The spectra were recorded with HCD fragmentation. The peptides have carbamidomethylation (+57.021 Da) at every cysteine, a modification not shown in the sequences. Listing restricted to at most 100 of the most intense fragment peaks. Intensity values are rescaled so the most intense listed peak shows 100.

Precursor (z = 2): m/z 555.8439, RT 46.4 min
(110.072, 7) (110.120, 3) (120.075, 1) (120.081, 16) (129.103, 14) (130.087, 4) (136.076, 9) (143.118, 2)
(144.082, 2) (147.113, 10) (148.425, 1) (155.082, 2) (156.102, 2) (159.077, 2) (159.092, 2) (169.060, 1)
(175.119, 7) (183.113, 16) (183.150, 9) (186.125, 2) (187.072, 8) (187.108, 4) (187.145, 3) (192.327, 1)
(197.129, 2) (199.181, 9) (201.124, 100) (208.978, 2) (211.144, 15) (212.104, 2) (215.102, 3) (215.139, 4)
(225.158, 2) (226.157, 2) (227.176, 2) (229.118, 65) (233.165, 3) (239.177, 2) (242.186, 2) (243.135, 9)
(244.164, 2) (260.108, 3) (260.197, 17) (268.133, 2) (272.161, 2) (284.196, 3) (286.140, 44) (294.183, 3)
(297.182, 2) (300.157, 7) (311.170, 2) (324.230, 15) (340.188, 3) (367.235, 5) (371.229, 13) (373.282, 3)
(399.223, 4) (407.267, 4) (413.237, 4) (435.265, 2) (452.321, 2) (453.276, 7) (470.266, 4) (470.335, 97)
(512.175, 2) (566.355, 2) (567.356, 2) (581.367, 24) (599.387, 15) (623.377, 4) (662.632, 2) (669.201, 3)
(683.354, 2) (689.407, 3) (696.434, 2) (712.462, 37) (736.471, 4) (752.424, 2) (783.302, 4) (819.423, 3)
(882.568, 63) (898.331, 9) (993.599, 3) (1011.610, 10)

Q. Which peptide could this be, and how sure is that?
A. VEGLIEPLLK, almost certain

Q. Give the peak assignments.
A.
ion	m/z
a2	201.124
y4	470.335
b2	229.118
y8	882.568
b3	286.140
y6	712.462
y5-H2O	581.367
y2	260.197
PL internal	211.144
PLL internal	324.230
y1-H2O	129.103
a4	371.229
y9	1011.610
y1	147.113
PL-CO internal	183.150
LI-CO internal	199.181
IE internal	243.135
EG internal	187.072
EGL internal	300.157
y1-NH3	130.087
b4	399.223
IE-CO internal	215.139
EGLI internal	413.237
y9-H2O	993.599
y3	373.282
IEP internal	340.188
GLI internal	284.196
y4-H2O	452.321
y2-H2O	242.186
LI internal	227.176
EG-CO internal	159.077
b3-H2O	268.133
EG-H2O internal	169.060

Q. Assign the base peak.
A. The ion observed at m/z 201.124 is a2. It represents the first 2 residues (VE), charge 1+, minus CO.

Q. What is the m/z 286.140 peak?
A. Ion: b3. m/z: 286.140. Corresponds to the first 3 residues (VEG), charge 1+.

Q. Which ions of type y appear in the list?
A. y1, y2, y3, y4, y6, y8 and y9.

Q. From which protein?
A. 5'-nucleotidase (NT5E, P21589), residues 124 to 133.